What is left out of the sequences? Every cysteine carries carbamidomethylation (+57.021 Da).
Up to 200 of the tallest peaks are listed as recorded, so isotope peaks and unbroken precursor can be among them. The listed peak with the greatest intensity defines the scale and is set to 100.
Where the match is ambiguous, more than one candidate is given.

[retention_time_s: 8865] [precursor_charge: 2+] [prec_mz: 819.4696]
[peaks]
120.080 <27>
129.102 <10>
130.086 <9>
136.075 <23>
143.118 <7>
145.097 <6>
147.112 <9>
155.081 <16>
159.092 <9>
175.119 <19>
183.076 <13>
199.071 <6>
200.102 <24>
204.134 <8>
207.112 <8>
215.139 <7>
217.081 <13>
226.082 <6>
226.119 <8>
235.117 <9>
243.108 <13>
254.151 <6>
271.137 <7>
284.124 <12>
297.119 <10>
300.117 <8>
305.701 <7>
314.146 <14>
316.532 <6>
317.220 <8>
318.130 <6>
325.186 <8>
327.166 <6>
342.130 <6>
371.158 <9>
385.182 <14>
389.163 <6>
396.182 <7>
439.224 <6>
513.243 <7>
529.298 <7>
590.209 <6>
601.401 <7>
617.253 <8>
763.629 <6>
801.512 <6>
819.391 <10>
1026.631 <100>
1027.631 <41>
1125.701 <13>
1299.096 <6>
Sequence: AQANQVPQTVLSLLR
Chance of being right: 99%
Also possible: nothing close
Calculated mass: 1636.9261 Da
Share of listed intensity explained: 46%
Backbone bonds with an ion: 8 of 14
Observed mass: 1636.925 Da
Assigned peaks: y1 at 175.119, b2-NH3 at 183.076, b2 at 200.102, b3 at 271.137, int. QAN at 314.146, int. QVP at 325.186, int. PQT at 327.166, b4 at 385.182, b5 at 513.243, y5 at 601.401, y7 at 801.512, y9 at 1026.631, y9 M+1 at 1027.631, y10 at 1125.701

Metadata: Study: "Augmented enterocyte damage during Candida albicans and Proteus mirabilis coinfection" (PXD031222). Organisms in this study: Candida albicans and Proteus mirabilis HI4320. Cleaved with trypsin. Instrument = Q Exactive HF.